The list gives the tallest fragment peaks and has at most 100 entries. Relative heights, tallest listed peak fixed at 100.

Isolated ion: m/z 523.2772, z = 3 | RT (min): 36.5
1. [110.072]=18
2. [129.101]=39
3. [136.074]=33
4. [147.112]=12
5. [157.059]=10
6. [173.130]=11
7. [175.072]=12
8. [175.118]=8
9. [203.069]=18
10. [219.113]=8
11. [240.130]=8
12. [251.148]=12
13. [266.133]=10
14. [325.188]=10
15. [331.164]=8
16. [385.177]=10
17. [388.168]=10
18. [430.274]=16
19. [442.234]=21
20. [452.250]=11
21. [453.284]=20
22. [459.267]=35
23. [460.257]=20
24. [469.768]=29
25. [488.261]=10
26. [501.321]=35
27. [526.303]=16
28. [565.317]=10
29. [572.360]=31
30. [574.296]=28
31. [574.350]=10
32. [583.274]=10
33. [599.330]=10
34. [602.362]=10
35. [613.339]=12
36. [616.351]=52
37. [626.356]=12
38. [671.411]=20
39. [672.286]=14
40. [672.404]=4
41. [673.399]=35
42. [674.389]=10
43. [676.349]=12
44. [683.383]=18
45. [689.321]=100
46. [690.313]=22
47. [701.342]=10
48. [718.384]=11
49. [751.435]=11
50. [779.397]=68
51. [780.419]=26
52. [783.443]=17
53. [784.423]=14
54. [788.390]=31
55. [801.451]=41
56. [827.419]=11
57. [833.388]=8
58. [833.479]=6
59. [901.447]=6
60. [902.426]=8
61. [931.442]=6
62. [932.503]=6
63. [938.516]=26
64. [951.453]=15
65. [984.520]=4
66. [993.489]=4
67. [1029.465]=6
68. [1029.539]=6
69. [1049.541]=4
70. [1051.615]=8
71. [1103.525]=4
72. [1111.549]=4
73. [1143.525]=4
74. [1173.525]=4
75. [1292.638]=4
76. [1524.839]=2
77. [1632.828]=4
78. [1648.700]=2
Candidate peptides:
1) SDNSLLHQTAAAALR (0.99)
Elemental formula: C65H110N22O23; Monoisotopic mass: 1566.8114 Da; Precursor error: -1.0 ppm; Matched intensity: 29%; Bonds covered: 10 of 14; Stretches of unproven order: S1-D2, S4-L5, A12-L14
Peak assignments: y1 175.118, y4 430.274, y5 501.321, y6 572.360, y7 673.399, y8 801.451, y9 938.516, y9(2+) 469.768, y10 1051.615, y10(2+) 526.303, y12(2+) 626.356, y13(2+) 683.383, b2 203.069, y8-H2O 783.443, y8-NH3 784.423, y13-H2O(2+) 674.389, a2 175.072, immonium H 110.072

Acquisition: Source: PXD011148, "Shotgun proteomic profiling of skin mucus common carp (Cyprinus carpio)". Sample organism: Cyprinus carpio. The study examines how common carp skin mucus proteins change after exposure to the ciliate parasite Ichthyophthirius multifiliis. Fish were exposed by cohabitation with naturally infected gourami, and their skin mucus was sampled at 1 and 9 days post-exposure, alongside non-exposed controls (3 fish per group). The peptides come from proteins digested with trypsin. Mass spectrometer used: TripleTOF 5600.